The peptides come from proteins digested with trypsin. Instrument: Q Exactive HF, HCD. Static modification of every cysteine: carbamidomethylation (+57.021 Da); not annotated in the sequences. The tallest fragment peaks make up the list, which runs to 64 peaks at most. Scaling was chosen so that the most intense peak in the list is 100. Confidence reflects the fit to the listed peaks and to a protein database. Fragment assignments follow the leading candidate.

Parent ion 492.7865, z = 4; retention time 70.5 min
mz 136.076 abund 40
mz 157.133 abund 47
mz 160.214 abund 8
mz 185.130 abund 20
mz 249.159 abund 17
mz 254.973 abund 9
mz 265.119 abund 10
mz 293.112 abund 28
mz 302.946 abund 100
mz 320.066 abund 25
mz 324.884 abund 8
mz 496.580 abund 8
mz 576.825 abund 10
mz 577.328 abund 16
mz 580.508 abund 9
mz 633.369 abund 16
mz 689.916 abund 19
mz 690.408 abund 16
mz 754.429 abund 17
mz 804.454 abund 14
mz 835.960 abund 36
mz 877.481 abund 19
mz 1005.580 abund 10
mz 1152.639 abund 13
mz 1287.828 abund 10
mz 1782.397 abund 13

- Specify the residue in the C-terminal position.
  Residue: lysine (K).

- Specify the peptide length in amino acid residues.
  The peptide has 17 residues.

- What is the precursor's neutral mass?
  1967.117 Da = 4 × (m/z − 1.00728).

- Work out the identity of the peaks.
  {"157.133": "a(2)+", "136.076": "imm. Y", "835.960": "y(14)++", "293.112": "internal YE", "185.130": "b(2)+", "877.481": "y(8)+", "689.916": "y(12)++", "754.429": "y(13)++", "633.369": "y(11)++", "1152.639": "y(10)+", "576.825": "y(10)++", "265.119": "internal YE-CO", "1005.580": "y(9)+"}

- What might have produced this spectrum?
  IAIYELLFKEGVM[+15.9949]VAKK
Probability: 99%